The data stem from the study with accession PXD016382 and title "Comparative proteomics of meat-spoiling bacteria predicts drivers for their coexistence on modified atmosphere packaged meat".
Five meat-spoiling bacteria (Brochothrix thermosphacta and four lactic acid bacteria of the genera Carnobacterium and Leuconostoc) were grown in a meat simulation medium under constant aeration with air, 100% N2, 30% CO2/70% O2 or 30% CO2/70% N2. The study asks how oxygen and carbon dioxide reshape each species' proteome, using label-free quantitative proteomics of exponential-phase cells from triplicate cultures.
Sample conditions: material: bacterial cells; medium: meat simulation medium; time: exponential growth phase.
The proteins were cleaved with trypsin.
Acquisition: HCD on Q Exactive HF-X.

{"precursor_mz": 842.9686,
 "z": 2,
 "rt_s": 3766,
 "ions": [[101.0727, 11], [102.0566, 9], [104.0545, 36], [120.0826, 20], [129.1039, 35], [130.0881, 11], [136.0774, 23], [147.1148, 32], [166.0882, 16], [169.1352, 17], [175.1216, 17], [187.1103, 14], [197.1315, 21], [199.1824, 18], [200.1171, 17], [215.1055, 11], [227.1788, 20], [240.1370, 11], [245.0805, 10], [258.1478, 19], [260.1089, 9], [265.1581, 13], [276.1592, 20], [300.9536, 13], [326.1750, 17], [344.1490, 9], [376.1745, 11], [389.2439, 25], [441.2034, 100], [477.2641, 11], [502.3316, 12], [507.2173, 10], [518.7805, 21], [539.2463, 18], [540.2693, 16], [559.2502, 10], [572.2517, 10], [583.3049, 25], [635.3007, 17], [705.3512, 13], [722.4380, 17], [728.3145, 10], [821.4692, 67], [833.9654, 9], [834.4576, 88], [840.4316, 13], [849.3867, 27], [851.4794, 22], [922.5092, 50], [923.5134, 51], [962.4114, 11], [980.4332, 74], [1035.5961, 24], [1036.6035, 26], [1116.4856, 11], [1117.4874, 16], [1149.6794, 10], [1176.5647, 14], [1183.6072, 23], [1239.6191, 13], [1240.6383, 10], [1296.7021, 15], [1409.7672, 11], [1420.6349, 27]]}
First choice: (+43.01)-RPSDVLEITEILEK
Certainty: 0.70
Measured neutral mass: 1683.923 Da
Assigned peaks: {"y1": 147.1148, "y2": 276.1592, "y3": 389.2439, "y4": 502.3316, "b1": 200.1171, "b7": 840.4316, "b8^2": 477.2641, "b10": 1183.6072, "b11": 1296.7021, "b12": 1409.7672, "y1-H2O": 129.1039, "y1-NH3": 130.0881, "y2-H2O": 258.1478, "b9-H2O^2": 518.7805, "b10-H2O^2": 583.3049, "parent-H2O^2": 833.9654, "parent-NH3^2": 834.4576, "immonium E": 102.0566}